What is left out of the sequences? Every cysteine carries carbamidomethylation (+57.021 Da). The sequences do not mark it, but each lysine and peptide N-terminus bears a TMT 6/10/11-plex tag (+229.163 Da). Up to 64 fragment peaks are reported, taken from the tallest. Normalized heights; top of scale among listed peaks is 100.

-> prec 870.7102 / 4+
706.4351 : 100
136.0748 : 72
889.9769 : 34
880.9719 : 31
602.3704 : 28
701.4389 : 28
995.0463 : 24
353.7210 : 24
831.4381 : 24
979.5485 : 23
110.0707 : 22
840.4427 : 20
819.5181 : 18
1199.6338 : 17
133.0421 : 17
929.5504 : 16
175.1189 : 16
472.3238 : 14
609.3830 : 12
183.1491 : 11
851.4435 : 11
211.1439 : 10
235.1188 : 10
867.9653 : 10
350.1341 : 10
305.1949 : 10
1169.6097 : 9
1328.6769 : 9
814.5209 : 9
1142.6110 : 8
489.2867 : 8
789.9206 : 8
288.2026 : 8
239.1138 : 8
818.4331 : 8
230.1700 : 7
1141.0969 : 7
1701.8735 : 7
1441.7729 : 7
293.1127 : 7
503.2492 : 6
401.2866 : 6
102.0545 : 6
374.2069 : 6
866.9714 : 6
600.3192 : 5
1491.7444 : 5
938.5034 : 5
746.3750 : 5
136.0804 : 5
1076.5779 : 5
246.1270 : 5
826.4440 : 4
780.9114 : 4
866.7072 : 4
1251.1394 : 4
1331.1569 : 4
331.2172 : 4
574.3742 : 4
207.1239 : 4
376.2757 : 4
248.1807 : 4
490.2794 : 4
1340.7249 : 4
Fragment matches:
y1 +R 175.1189
y2 +L 288.2026
y3 +I 401.2866
y4 +A 472.3238
y5 +H 609.3830
y5 2+ 305.1949
y6 +P 706.4351
y6 2+ 353.7210
y7 +L 819.5181
y8 +C 979.5485
y8 2+ 490.2794
y9 +Y 1142.6110
y10 +G 1199.6338
y10 2+ 600.3192
y11 +E 1328.6769
y12 +Y 1491.7444
y12 2+ 746.3750
y14 +PI 1701.8735
y14 2+ 851.4435
b1 +T 331.2172
b3 +TG 489.2867
b4 +I 602.3704
b5 +V 701.4389
b6 +L 814.5209
b7 +D 929.5504
b12 1340.7249
b13 +T 1441.7729
b14 2+ +H 789.9206
b15 2+ +T 840.4427
b16 2+ +V 889.9769
b17 2+ +P 938.5034
b18 2+ +I 995.0463
b19 2+ +Y 1076.5779
b20 2+ +E 1141.0969
b21 2+ +G 1169.6097
b22 2+ +Y 1251.1394
b23 2+ +C 1331.1569
b14-H2O 2+ 780.9114
b15-H2O 2+ 831.4381
b16-H2O 2+ 880.9719
a4 574.3742
int PI-CO 183.1491
int PH-CO 207.1239
int PI 211.1439
int PH 235.1188
int TH 239.1138
int YE 293.1127
int YEG 350.1341
int PIY 374.2069
int PIYE 503.2492
immonium E 102.0545
immonium H 110.0707
immonium C(cam) 133.0421
immonium Y 136.0748
whole tag 230.1700
Peptide call: TTGIVLDTGD(-18.01)GVTHTVPIYEGYCLPHAILR, probability 75%; or TTGIVLDT(-18.01)GDGVTHTVPIYEGYCLPHAILR, probability 5%
Too few site-determining ions to place the modification firmly.

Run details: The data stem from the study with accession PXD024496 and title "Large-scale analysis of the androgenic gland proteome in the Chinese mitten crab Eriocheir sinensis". This sample is of Eriocheir sinensis origin. Recorded for this sample: material: androgenic gland. The peptides come from proteins digested with trypsin. MS2 spectra: HCD, acquired on Q Exactive HF.